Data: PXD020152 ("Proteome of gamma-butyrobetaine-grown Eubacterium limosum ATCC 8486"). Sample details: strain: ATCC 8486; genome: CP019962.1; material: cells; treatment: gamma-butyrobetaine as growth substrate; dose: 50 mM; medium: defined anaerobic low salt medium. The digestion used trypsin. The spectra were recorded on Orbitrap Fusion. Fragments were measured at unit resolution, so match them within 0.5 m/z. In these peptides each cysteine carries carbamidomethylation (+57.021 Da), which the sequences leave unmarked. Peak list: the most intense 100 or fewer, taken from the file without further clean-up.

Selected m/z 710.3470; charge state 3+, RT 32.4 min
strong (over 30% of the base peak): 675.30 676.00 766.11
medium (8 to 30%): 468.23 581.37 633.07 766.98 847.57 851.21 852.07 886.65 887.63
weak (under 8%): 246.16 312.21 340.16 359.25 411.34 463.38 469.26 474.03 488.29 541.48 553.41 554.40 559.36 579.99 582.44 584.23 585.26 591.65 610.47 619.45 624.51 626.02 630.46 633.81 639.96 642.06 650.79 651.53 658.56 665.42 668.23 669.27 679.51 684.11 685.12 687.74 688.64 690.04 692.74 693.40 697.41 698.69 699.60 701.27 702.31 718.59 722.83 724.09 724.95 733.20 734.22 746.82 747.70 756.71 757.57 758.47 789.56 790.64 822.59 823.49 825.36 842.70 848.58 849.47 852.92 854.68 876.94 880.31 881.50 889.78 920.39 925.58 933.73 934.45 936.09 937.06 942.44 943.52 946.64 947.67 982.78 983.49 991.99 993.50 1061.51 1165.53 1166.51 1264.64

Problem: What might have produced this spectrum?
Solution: EEVAGLSDHMNVEVMEIVK
Assignment confidence: 99%

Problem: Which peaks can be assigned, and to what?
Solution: 246.16 -> y2, 359.25 -> y3, 488.29 -> y4, 619.45 -> y5, 718.59 -> y6, 847.57 -> y7, 946.64 -> y8, 766.11 -> y13++, 822.59 -> y14++, 851.21 -> y15++, 886.65 -> y16++, 936.09 -> y17++, 642.06 -> b12++, 411.34 -> b4-H2O, 468.23 -> b5-H2O, 581.37 -> b6-H2O, 633.07 -> b12-H2O++, 469.26 -> b5-H2O isotope, 582.44 -> b6-H2O isotope, 848.58 -> y7 isotope, 947.67 -> y8 isotope

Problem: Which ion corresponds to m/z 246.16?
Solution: The peak at m/z 246.16 is y2: the last 2 residues (VK), charge 1+.

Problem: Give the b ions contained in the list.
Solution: b12.

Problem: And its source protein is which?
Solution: Electron transfer flavoprotein subunit alpha (B2M23_01170, A0A0U3GD27), residues 185 to 203.